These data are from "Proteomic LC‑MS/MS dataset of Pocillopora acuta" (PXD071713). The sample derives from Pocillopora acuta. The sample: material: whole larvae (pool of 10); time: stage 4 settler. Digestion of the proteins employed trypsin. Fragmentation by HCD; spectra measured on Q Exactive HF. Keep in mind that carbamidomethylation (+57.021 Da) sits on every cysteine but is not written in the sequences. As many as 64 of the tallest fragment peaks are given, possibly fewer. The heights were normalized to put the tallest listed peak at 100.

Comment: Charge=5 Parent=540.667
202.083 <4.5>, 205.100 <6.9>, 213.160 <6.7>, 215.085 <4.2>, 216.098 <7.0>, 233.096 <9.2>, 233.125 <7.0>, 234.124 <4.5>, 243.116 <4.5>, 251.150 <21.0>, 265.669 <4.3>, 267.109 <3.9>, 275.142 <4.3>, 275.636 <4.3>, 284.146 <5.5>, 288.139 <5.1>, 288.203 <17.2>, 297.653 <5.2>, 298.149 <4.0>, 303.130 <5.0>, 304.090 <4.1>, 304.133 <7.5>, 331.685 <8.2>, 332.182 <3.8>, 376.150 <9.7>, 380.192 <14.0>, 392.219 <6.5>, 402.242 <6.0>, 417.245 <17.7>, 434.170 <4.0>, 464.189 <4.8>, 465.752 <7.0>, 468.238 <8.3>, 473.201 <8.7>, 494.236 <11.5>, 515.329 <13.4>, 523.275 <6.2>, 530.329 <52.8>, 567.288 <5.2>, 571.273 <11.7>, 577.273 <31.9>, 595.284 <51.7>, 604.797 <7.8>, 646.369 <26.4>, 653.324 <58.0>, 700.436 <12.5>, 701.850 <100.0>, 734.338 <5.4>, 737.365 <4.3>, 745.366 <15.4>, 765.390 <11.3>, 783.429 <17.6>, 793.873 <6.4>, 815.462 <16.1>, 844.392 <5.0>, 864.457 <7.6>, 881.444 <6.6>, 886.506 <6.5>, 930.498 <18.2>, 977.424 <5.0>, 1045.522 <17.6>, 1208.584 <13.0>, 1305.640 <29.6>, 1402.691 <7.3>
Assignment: LHENTIGVMTNSPPYDFHMLNLR 0.99
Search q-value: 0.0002 | Neutral mass: 2698.299 Da
Peak identities: int. NS 202.083; int. MT-CO 205.100; int. MT-H2O 215.085; int. NT 216.098; int. MT 233.096; b2 251.150; int. HE 267.109; int. GVM 288.139; y2 288.203; int. TNS 303.130; int. PYD 376.150; b3 380.192; y6++ 392.219; y3 402.242; int. MTNS 434.170; y7++ 465.752; y11+++ 468.238; int. PPYD 473.201; b4 494.236; y4 515.329; a5 567.288; b5-H2O 577.273; b5 595.284; y9++ 604.797; y5 646.369; y10++ 653.324; y11++ 701.850; b14-H2O++ 737.365; y12++ 745.366; b7 765.390; y6 783.429; y13-NH3++ 793.873; y14-NH3++ 844.392; b8 864.457; y7 930.498; y8 1045.522; y9 1208.584; y10 1305.640; y11 1402.691